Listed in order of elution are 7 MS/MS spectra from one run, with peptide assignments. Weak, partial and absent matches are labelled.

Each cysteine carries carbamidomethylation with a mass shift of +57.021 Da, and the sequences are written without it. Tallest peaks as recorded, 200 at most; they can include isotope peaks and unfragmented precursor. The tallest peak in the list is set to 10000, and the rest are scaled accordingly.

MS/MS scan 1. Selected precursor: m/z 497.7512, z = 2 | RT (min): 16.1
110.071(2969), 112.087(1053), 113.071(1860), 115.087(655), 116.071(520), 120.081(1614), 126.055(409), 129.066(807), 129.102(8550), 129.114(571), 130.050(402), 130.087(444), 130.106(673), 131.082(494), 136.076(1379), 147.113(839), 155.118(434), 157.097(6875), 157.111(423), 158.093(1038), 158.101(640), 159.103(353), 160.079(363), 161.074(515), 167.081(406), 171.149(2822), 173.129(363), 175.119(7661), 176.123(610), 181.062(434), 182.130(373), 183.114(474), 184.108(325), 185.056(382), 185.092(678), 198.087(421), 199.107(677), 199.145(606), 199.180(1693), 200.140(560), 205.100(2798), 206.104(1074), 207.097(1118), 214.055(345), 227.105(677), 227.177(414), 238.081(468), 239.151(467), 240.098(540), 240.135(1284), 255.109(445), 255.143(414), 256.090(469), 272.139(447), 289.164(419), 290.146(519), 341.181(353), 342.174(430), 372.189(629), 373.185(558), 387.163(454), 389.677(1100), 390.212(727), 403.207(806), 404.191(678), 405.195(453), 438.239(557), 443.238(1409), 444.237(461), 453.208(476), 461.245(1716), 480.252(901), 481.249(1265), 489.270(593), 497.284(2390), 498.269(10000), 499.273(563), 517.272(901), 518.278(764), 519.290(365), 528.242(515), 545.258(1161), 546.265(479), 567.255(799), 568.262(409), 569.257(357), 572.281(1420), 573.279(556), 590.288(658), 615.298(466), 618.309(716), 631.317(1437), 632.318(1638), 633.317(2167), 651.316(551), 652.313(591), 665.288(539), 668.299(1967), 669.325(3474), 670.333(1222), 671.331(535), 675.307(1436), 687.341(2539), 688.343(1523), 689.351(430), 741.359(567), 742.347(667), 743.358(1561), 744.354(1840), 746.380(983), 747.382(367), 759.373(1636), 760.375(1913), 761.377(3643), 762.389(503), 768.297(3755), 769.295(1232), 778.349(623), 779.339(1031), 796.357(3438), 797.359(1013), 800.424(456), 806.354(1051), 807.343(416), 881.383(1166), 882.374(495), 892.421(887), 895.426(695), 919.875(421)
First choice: VVQTNYDR (confident)
Modifications: none
Calculated monoisotopic mass: 993.4880 Da
Precursor mass error: -0.1 ppm
Intensity explained: 22%
Bonds covered: 7 of 7
Precursor neutral mass: 993.488 Da
Residues the ladder does not order: none
What each peak is: 175.119 [y1], 290.146 [y2], 453.208 [y3], 567.255 [y4], 668.299 [y5], 796.357 [y6], 895.426 [y7], 199.145 [b2], 158.093 [y1-NH3], 272.139 [y2-H2O], 778.349 [y6-H2O], 779.339 [y6-NH3], 389.677 [y6-H2O++], 687.341 [b6-H2O], 171.149 [a2], 112.087 [immonium R-NH3], 129.114 [immonium R], 136.076 [immonium Y], 176.123 [y1 iso1], 568.262 [y4 iso1], 688.343 [b6-H2O iso1], 689.351 [b6-H2O iso2], 797.359 [y6 iso1]

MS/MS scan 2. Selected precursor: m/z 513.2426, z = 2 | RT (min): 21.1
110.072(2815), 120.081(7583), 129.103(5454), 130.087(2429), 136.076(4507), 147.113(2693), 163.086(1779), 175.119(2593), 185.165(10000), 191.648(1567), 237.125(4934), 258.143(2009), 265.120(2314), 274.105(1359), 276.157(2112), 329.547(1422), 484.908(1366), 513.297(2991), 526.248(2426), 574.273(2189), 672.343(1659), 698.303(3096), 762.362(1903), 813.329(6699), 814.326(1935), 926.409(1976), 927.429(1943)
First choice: VLDGDSYEK (confident)
Modifications: none
Calculated monoisotopic mass: 1024.4713 Da
Precursor mass error: -0.6 ppm
Intensity explained: 54%
Bonds covered: 6 of 8
Precursor neutral mass: 1024.471 Da
Residues the ladder does not order: G4-D5, S6-Y7
What each peak is: 147.113 [y1], 276.157 [y2], 526.248 [y4], 698.303 [y6], 813.329 [y7], 926.409 [y8], 129.103 [y1-H2O], 130.087 [y1-NH3], 258.143 [y2-H2O], 185.165 [a2], 136.076 [immonium Y], 814.326 [y7 iso1]

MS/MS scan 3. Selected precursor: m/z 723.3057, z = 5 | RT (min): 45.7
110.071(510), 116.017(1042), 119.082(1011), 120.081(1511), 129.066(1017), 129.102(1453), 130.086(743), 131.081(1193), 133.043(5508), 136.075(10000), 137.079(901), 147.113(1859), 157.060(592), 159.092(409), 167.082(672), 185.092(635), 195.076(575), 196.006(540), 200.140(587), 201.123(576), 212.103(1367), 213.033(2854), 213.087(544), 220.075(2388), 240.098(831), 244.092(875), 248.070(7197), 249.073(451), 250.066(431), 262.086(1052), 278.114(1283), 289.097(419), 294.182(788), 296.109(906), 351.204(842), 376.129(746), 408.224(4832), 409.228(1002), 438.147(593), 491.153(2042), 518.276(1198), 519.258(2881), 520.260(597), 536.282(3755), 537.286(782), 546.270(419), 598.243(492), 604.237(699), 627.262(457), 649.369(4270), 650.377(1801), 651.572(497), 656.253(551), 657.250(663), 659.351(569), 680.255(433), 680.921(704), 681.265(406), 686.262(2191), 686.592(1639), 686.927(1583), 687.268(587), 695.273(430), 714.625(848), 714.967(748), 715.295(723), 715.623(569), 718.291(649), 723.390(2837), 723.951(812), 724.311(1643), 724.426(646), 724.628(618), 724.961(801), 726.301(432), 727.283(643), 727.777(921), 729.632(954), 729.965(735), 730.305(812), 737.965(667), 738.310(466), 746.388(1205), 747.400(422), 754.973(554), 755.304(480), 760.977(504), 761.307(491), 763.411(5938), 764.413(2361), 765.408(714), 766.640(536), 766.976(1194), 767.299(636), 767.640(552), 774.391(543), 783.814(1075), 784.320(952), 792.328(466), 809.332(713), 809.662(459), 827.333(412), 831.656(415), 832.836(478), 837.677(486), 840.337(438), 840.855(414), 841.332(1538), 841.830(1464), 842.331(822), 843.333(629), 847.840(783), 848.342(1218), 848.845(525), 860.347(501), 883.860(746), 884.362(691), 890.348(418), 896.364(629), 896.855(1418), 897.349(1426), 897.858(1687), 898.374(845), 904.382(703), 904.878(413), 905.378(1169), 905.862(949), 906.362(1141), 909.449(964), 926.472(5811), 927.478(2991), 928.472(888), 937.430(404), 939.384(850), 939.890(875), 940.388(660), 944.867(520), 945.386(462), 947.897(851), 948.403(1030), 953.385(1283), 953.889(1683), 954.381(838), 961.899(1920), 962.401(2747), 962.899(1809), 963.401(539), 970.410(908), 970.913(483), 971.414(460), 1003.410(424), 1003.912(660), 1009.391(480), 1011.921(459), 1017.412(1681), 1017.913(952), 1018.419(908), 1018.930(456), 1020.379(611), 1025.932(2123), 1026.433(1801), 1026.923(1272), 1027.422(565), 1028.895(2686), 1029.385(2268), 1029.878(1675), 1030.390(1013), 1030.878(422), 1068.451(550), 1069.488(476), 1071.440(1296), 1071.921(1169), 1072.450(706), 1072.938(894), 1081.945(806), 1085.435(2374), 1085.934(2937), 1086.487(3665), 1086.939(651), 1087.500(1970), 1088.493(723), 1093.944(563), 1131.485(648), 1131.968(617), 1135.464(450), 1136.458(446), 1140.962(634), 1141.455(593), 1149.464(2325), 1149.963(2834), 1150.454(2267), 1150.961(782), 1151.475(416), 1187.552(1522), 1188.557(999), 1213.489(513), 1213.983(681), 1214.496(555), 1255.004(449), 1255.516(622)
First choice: SCQDINECEHRN(+0.98)HTCNLQQTCYNLQGGFK (possible) / SCQDIN(+0.98)ECEHRNHTCNLQQTCYNLQGGFK (unlikely)
The site of the modification is ambiguous.
Precursor neutral mass: 3611.492 Da
What each peak is, taking the likeliest candidate: 147.113 [y1], 294.182 [y2], 351.204 [y3], 408.224 [y4], 536.282 [y5], 649.369 [y6], 763.411 [y7], 926.472 [y8], 1187.552 [y10], 248.070 [b2], 376.129 [b3], 491.153 [b4], 604.237 [b5], 718.291 [b6], 841.332 [b13++], 1028.895 [b16++], 686.262 [b16+++], 1085.435 [b17++], 1149.464 [b18++], 766.640 [b18+++], 1213.489 [b19++], 809.332 [b19+++], 896.364 [b21+++], 129.102 [y1-H2O], 130.086 [y1-NH3], 519.258 [y5-NH3], 746.388 [y7-NH3], 909.449 [y8-NH3], 1069.488 [y9-NH3], 1020.379 [b16-NH3++], 1140.962 [b18-NH3++], 1255.004 [b20-H2O++], 220.075 [a2], 244.092 [internal-QD], 262.086 [internal-TC], 278.114 [internal-YN], 289.097 [internal-CQ], 438.147 [internal-CYN], 110.071 [immonium H], 120.081 [immonium F], 133.043 [immonium C(cam)], 136.075 [immonium Y], 137.079 [immonium Y iso1], 249.073 [b2 iso1], 409.228 [y4 iso1], 520.260 [y5-NH3 iso1], 537.286 [y5 iso1], 650.377 [y6 iso1], 686.592 [b16+++ iso1], 686.927 [b16+++ iso2], 687.268 [b16+++ iso3], 764.413 [y7 iso1], 766.976 [b18+++ iso1], 809.662 [b19+++ iso1], 841.830 [b13++ iso1], 842.331 [b13++ iso2], 927.478 [y8 iso1], 1085.934 [b17++ iso1], 1141.455 [b18-NH3++ iso1], 1149.963 [b18++ iso1], 1188.557 [y10 iso1], 1213.983 [b19++ iso1], 1255.516 [b20-H2O++ iso1]

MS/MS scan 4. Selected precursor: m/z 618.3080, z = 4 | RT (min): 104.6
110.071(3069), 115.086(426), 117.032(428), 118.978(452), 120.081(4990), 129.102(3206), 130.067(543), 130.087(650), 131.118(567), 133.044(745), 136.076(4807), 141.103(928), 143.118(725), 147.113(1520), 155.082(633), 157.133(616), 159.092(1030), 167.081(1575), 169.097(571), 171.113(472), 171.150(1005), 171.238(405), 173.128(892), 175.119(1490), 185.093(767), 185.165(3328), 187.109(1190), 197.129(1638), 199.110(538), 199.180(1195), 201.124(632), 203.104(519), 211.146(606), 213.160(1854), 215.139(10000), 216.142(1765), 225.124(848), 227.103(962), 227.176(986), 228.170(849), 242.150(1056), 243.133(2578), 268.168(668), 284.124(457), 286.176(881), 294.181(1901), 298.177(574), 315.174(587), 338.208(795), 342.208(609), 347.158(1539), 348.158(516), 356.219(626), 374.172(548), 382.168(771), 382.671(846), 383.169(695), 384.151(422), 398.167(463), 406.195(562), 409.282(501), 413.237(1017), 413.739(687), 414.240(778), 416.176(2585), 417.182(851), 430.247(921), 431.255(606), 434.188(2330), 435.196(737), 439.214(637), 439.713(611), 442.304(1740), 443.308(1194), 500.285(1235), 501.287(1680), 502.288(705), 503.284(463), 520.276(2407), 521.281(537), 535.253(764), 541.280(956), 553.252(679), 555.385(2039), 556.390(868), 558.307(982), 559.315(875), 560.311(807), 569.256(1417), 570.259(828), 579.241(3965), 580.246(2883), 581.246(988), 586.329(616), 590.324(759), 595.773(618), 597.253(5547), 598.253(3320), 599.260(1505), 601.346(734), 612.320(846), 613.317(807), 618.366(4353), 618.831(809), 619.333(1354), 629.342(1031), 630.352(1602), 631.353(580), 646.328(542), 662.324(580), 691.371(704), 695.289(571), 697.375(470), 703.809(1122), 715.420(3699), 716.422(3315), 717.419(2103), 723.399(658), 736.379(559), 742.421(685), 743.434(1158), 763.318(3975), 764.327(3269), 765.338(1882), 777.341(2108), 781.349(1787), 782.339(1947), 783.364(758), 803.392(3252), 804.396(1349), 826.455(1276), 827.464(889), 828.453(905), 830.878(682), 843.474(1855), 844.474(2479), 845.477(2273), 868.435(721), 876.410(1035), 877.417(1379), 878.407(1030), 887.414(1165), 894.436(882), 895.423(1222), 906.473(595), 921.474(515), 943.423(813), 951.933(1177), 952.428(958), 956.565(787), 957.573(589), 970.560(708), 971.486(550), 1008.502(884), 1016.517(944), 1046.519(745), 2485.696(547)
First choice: ELLVIELSDNPGVHEPGEPEFK, carrying a sodium ion in place of a proton (+21.982 Da) at an undetermined site (possible)
Precursor neutral mass: 2469.203 Da
What each peak is: 147.113 [y1], 294.181 [y2], 520.276 [y4], 803.392 [y7], 595.773 [y10++], 830.878 [y15++], 887.414 [y16++], 951.933 [y17++], 243.133 [b2], 356.219 [b3], 129.102 [y1-H2O], 130.087 [y1-NH3], 406.195 [y3-NH3], 878.407 [y16-H2O++], 943.423 [y17-NH3++], 225.124 [b2-H2O], 338.208 [b3-H2O], 215.139 [a2], 284.124 [internal-PGE], 374.172 [internal-PEF], 384.151 [internal-DNPG], 110.071 [immonium H], 120.081 [immonium F], 216.142 [a2 iso1], 521.281 [y4 iso1], 804.396 [y7 iso1], 952.428 [y17++ iso1]

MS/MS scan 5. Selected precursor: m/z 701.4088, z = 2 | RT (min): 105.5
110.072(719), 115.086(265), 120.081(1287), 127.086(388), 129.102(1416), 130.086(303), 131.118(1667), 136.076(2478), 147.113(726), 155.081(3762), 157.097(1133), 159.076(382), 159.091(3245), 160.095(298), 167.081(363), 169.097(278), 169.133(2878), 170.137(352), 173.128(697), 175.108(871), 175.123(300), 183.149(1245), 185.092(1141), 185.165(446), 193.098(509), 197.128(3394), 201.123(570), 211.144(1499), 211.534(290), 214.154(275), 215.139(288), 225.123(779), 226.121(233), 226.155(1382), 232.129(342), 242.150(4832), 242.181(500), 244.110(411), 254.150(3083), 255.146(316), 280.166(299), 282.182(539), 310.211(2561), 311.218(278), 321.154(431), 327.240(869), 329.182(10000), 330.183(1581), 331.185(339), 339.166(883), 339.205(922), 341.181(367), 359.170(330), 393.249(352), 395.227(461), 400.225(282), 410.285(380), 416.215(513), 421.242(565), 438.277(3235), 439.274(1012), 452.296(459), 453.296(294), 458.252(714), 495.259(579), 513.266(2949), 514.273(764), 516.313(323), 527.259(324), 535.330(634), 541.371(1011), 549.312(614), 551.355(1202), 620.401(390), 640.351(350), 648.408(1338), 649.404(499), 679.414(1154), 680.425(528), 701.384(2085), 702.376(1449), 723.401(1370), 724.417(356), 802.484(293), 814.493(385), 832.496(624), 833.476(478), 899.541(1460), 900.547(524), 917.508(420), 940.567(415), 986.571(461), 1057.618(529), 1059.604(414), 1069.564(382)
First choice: LQPVLQPLPSPGVG (confident)
Modifications: none
Calculated monoisotopic mass: 1400.8028 Da
Precursor mass error: +0.2 ppm
Intensity explained: 40%
Bonds covered: 9 of 13
Precursor neutral mass: 1400.803 Da
Residues the ladder does not order: L1-Q2, V4-L5, P7-L8, V13-G14
What each peak is: 175.108 [y2], 232.129 [y3], 329.182 [y4], 416.215 [y5], 513.266 [y6], 723.401 [y8], 242.150 [b2], 339.205 [b3], 551.355 [b5], 679.414 [b6], 157.097 [y2-H2O], 495.259 [y6-H2O], 225.123 [b2-NH3], 421.242 [b4-NH3], 214.154 [a2], 254.150 [internal-PGV], 310.211 [internal-PVL], 339.166 [internal-PSPG], 341.181 [internal-SPGV], 395.227 [internal-PLPS], 648.408 [internal-PVLQPL], 330.183 [y4 iso1], 331.185 [y4 iso2], 514.273 [y6 iso1]

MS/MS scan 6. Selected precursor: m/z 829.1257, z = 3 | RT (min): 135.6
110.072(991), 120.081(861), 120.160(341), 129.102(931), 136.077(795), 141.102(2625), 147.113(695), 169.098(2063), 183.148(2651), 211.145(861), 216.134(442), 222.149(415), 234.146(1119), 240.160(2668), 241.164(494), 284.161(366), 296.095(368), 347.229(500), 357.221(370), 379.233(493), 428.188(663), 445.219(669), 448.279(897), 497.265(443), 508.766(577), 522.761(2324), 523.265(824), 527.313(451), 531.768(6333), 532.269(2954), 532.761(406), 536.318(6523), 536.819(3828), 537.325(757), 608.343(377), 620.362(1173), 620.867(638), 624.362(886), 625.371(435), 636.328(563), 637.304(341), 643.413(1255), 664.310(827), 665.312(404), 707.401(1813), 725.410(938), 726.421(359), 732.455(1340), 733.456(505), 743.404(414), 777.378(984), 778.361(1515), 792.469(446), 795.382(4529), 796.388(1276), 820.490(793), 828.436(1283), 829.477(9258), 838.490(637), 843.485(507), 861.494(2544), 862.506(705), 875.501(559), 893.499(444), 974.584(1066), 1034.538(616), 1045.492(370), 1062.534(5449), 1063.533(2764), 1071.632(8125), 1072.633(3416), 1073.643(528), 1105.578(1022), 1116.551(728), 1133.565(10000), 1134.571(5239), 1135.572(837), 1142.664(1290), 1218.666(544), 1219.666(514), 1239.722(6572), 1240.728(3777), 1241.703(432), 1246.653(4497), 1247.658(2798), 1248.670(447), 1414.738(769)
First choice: no peptide assigned
Precursor neutral mass: 2484.355 Da

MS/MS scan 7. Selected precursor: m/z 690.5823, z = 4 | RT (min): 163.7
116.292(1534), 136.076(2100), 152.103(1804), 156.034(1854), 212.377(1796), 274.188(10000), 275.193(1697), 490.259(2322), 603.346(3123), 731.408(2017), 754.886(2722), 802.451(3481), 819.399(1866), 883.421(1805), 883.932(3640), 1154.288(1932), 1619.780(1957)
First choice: YCGQLQMIQEQISNLEAQITDVR plus a sodium ion in place of a proton (+21.982 Da), site not determined (possible)
Precursor neutral mass: 2758.300 Da
What each peak is: 274.188 [y2], 490.259 [y4], 603.346 [y5], 731.408 [y6], 802.451 [y7], 754.886 [y13++], 819.399 [y14++], 883.421 [y15++], 1619.780 [y14-H2O], 136.076 [immonium Y], 275.193 [y2 iso1]

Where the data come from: The analysed material came from Homo sapiens. Digestion protease: trypsin. Fragmentation was done with HCD.